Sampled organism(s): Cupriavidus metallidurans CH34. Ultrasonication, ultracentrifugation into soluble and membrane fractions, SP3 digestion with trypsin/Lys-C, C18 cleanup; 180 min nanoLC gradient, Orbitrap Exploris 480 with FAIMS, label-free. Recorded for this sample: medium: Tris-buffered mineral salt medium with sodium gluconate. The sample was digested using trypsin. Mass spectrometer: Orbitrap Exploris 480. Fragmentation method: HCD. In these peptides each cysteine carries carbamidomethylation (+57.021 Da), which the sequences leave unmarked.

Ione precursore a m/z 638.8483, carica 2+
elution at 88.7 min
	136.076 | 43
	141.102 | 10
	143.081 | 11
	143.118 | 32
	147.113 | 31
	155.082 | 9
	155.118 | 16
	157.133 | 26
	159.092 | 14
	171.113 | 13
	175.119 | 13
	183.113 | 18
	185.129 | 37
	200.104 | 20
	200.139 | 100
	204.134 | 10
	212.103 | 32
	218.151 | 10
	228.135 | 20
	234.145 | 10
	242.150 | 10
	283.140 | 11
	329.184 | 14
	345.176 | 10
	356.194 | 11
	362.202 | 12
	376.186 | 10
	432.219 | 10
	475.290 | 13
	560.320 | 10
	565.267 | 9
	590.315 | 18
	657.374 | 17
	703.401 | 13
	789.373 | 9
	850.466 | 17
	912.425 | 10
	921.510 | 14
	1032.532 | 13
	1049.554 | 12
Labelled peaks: [(147.113, "y1"), (200.104, "int(QA)"), (200.139, "a2"), (228.135, "b2"), (234.145, "y2"), (242.150, "int(IQ)"), (329.184, "int(IQS)"), (345.176, "y3-NH3"), (356.194, "b3"), (362.202, "y3"), (376.186, "int(FID)"), (475.290, "y4"), (590.315, "y5"), (703.401, "y6"), (850.466, "y7"), (921.510, "y8"), (1032.532, "y9-NH3"), (1049.554, "y9")]
Match: NIQAFIDIQSK, 99%
Mods: none | Chemical formula: C57H93N15O18 | Calculated monoisotopic mass: 1275.6823 Da | Share of listed intensity explained: 49% | Bond coverage: 9 of 10 | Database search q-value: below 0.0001 | Protein match: Transcriptional regulator of Polyhydroxyalkanoate synthesis (Repressor) (phaR, Q1LNN4) | Protein positions: 102-112 | Organism: Cupriavidus metallidurans | Neutral mass: 1275.682 Da | Stretches of unproven order: N1-I2